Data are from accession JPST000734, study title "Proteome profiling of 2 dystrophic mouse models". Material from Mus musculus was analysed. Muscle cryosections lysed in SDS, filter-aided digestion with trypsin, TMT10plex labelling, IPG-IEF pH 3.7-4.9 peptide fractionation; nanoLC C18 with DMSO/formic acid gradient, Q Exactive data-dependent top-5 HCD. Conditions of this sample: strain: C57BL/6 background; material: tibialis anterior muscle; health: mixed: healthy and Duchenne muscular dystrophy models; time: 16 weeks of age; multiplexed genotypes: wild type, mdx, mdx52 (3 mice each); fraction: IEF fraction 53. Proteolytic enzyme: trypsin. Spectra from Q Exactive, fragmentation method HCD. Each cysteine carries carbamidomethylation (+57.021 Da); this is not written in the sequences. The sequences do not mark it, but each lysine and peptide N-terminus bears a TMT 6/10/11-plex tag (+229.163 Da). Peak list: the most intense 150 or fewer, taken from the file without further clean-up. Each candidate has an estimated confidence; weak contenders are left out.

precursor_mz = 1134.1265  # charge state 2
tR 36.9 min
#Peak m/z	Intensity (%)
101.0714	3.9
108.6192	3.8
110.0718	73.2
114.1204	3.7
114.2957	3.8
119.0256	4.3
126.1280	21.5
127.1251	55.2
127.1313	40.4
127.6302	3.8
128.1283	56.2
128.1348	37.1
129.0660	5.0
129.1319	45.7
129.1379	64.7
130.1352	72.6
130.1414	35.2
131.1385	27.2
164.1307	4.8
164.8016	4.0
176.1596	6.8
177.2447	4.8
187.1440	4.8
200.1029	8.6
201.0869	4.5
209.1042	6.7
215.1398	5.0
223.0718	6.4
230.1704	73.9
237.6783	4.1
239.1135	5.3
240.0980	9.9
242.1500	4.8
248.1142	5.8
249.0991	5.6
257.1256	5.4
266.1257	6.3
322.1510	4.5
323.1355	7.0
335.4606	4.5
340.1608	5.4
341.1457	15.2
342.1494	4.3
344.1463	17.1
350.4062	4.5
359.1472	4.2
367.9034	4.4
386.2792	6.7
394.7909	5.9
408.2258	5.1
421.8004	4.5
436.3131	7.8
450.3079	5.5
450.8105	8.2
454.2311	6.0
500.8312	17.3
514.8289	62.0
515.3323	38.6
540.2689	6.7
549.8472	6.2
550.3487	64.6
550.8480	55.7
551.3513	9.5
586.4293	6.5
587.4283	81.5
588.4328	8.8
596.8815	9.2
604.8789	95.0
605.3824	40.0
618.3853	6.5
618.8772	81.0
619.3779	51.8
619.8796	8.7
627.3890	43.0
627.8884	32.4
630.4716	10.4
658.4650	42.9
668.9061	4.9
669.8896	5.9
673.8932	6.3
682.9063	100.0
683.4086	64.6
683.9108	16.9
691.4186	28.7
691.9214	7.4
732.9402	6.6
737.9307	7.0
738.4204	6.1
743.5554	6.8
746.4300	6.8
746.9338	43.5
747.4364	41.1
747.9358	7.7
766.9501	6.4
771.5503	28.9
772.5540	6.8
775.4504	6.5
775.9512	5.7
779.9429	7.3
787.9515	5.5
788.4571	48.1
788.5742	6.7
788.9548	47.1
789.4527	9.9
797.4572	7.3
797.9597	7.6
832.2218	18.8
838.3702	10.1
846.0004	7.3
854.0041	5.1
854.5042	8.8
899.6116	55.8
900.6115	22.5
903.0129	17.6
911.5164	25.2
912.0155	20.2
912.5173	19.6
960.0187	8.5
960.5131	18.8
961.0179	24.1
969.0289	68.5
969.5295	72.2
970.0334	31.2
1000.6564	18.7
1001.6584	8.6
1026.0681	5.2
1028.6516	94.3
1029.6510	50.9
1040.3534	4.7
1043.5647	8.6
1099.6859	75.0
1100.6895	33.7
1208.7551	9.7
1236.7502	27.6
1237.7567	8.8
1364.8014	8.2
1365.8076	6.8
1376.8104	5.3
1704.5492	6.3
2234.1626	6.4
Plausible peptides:
1) KALQEAHQQTLDDLQA, probability 99%
Error: +2.7 ppm
Backbone bonds with an ion: 13 of 15
Observed mass: 2266.238 Da
Stretches of unproven order: L14-A16
Assigned peaks:
b1 587.4283
b2 658.4650
b3 771.5503
b4 899.6116
b5 1028.6516
b6 1099.6859
b7 1236.7502
b8 1364.8014
b8 2+ 682.9063
b9 2+ 746.9338
b10 2+ 797.4572
b11 2+ 854.0041
b12 2+ 911.5164
b13 2+ 969.0289
y2-H2O 200.1029
y2-NH3 201.0869
b9-H2O 2+ 737.9307
b9-NH3 2+ 738.4204
b10-H2O 2+ 788.4571
b13-H2O 2+ 960.0187
b13-NH3 2+ 960.5131
a2 630.4716
a3 743.5554
a5 1000.6564
a7 1208.7551
internal TL-CO 187.1440
internal AH 209.1042
internal TL 215.1398
internal LQ 242.1500
internal QQ 257.1256
internal HQ 266.1257
internal LDD 344.1463
immonium Q 101.0714
immonium H 110.0718
tag ion 230.1704
tag reporter 126.1280
tag reporter 127.1251
tag reporter 127.1313
tag reporter 128.1283
tag reporter 128.1348
tag reporter 129.1319
tag reporter 129.1379
tag reporter 130.1352
tag reporter 130.1414
tag reporter 131.1385
b1 isotope 588.4328
b8 2+ isotope 683.4086
b8 2+ 2nd isotope 683.9108
b9 2+ isotope 747.4364
b9 2+ 2nd isotope 747.9358
b3 isotope 772.5540
b10-H2O 2+ isotope 788.9548
b10-H2O 2+ 2nd isotope 789.4527
b10 2+ isotope 797.9597
b11 2+ isotope 854.5042
b4 isotope 900.6115
b12 2+ isotope 912.0155
b12 2+ 2nd isotope 912.5173
b13-NH3 2+ isotope 961.0179
b13 2+ isotope 969.5295
b13 2+ 2nd isotope 970.0334
a5 isotope 1001.6584
b5 isotope 1029.6510
b6 isotope 1100.6895
b7 isotope 1237.7567
b8 isotope 1365.8076